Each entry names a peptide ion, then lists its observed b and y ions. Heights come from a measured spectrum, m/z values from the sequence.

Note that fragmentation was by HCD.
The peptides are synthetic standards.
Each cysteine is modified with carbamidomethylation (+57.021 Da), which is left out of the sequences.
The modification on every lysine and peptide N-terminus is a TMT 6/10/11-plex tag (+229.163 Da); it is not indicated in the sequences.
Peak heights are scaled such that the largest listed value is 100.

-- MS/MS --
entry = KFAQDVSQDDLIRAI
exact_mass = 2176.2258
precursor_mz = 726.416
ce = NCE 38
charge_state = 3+
Mass	I	ion
132.102	1	y1
203.139	2	y2
294.218	8	b1(2+)
359.240	6	y3
367.752	10	b2(2+)
403.270	13	b3(2+)
467.300	13	b4(2+)
472.324	7	y4
524.813	100	b5(2+)
574.347	18	b6(2+)
585.408	26	y5
587.428	4	b1
617.863	9	b7(2+)
681.893	3	b8(2+)
700.435	17	y6
734.497	1	b2
739.406	11	b9(2+)
796.920	27	b10(2+)
805.534	2	b3
815.462	6	y7
853.462	5	b11(2+)
910.004	1	b12(2+)
943.521	4	y8
1030.553	13	y9
1048.619	3	b5
1129.621	10	y10
1244.648	4	y11
1372.707	1	y12
1443.744	1	y13
1590.812	1	y14

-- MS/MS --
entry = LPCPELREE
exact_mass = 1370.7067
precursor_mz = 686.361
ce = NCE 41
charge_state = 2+
Mass	I	ion
148.060	5	y1
343.254	100	b1
433.204	9	y3
440.307	5	b2
546.288	60	y4
548.313	7	b7(2+)
600.338	36	b3
772.384	33	y6
826.433	17	b5
932.414	8	y7
1029.467	69	y8

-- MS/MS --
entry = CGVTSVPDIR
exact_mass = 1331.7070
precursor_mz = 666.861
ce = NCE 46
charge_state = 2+
Mass	I	ion
175.119	57	y1
288.203	100	y2
390.201	15	b1
447.222	21	b2
500.283	3	y4
546.291	18	b3
647.338	15	b4
686.383	1	y6
734.370	12	b5
787.431	2	y7
833.439	2	b6
943.521	1	y9
1045.519	1	b8

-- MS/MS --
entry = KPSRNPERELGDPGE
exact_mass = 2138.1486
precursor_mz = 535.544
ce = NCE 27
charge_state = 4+
Mass	I	ion
148.060	12	y1
205.082	3	y2
294.218	6	b1(2+)
302.135	45	y3
309.876	1	b4(3+)
347.891	5	b5(3+)
423.256	1	b7(3+)
518.304	5	b9(3+)
575.005	1	b11(3+)
613.348	100	b12(3+)
645.699	3	b13(3+)
664.706	19	b14(3+)
776.871	3	y14(2+)

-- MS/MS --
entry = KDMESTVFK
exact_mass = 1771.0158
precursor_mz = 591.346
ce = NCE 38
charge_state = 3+
Mass	I	ion
294.218	5	b1(2+)
351.731	100	b2(2+)
376.276	31	y1
417.251	12	b3(2+)
481.773	30	b4(2+)
523.344	50	y2
525.289	22	b5(2+)
575.813	35	b6(2+)
587.428	2	b1
622.413	15	y3
625.347	16	b7(2+)
698.881	5	b8(2+)
702.455	5	b2
723.460	7	y4
810.492	14	y5
833.496	1	b3
939.535	3	y6
962.538	3	b4
1049.570	2	b5
1070.575	7	y7
1150.618	2	b6
1185.602	3	y8
1249.686	2	b7

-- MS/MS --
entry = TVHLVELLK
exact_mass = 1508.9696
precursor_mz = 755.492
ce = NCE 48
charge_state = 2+
Mass	I	ion
331.218	100	b1
340.718	4	b4(2+)
376.276	42	y1
430.286	78	b2
489.360	19	y2
567.345	70	b3
602.444	11	y3
680.429	25	b4
731.486	7	y4
779.498	9	b5
830.555	7	y5
908.540	10	b6
943.639	3	y6

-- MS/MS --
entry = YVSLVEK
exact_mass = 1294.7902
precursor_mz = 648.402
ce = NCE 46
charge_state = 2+
Mass	I	ion
376.276	47	y1
393.234	100	b1
492.302	32	b2
505.318	27	y2
579.334	48	b3
604.387	18	y3
692.418	18	b4
717.471	4	y4
791.486	6	b5
804.503	6	y5
903.571	3	y6

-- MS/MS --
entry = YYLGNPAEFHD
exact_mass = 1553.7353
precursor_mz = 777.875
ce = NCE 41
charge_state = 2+
Mass	I	ion
271.104	44	y2
393.234	31	b1
418.172	6	y3
547.215	1	y4
556.297	40	b2
669.381	26	b3
715.305	4	y6
726.402	38	b4
840.445	100	b5
937.498	7	b6
1008.535	11	b7
1137.578	9	b8

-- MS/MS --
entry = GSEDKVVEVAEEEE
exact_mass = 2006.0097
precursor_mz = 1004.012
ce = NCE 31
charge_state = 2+
Mass	I	ion
148.060	12	y1
277.103	8	y2
287.192	10	b1
374.224	6	b2
406.146	7	y3
503.266	16	b3
535.188	4	y4
587.348	45	b7(2+)
606.225	6	y5
618.293	90	b4
651.869	100	b8(2+)
701.403	80	b9(2+)
705.294	5	y6
736.922	57	b10(2+)
801.443	55	b11(2+)
834.336	3	y7
865.964	38	b12(2+)
975.551	8	b5
1074.620	12	b6
1173.688	10	b7
1302.731	9	b8
1389.731	7	y10

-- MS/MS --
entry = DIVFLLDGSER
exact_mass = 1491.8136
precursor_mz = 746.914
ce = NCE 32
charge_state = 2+
Mass	I	ion
175.119	20	y1
345.197	27	b1
448.215	100	y4
458.281	20	b2
557.350	27	b3
704.418	27	b4
789.410	7	y7
817.502	27	b5
930.586	13	b6
936.479	13	y8
1035.547	13	y9
1045.613	47	b7
1148.631	13	y10

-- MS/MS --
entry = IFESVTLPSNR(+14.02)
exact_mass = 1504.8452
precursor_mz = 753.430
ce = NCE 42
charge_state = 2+
Mass	I	ion
189.135	79	y1
303.178	7	y2
343.254	100	b1
390.210	7	y3
487.262	34	y4
490.323	30	b2
600.346	10	y5
619.365	41	b3
701.394	11	y6
706.397	46	b4
800.462	4	y7
805.466	22	b5
887.495	15	y8
906.513	24	b6
1016.537	6	y9
1019.597	4	b7
1163.605	16	y10

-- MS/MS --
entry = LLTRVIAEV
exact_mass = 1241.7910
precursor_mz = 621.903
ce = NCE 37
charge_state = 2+
Mass	I	ion
118.086	7	y1
247.129	6	y2
318.166	7	y3
343.254	42	b1
357.247	48	b4(2+)
406.781	18	b5(2+)
456.338	33	b2
463.323	28	b6(2+)
498.842	28	b7(2+)
557.386	13	b3
563.363	100	b8(2+)
686.420	6	y6
713.487	3	b4
787.467	14	y7
812.556	3	b5
900.551	37	y8
925.640	5	b6
996.677	5	b7
1125.719	2	b8

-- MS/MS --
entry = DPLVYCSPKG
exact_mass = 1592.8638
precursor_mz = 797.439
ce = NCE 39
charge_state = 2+
Mass	I	ion
345.197	100	b1
433.297	4	y2
442.250	14	b2
530.350	46	y3
555.334	29	b3
617.382	18	y4
654.402	18	b4
777.413	10	y5
817.466	5	b5
940.476	13	y6
977.496	3	b6
1039.544	4	y7
1064.528	2	b7
1152.628	1	y8
1249.681	7	y9

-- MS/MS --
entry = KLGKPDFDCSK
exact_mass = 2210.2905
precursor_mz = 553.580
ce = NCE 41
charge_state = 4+
Mass	I	ion
294.218	14	b1(2+)
312.173	1	y3(2+)
350.760	5	b2(2+)
372.269	7	b4(3+)
376.276	21	y1
379.270	6	b3(2+)
442.962	100	b6(3+)
463.308	28	y2
491.985	2	b7(3+)
530.327	40	b8(3+)
549.260	2	y7(2+)
557.899	8	b4(2+)
583.671	2	b9(3+)
623.338	52	y3
663.939	17	b6(2+)
700.512	3	b2
727.889	2	y8(2+)
738.365	18	y4
756.400	7	y9(2+)
757.534	5	b3
794.987	14	b8(2+)
812.942	8	y10(2+)
885.434	43	y5
918.518	1	b10(2+)
1000.461	6	y6
1097.513	27	y7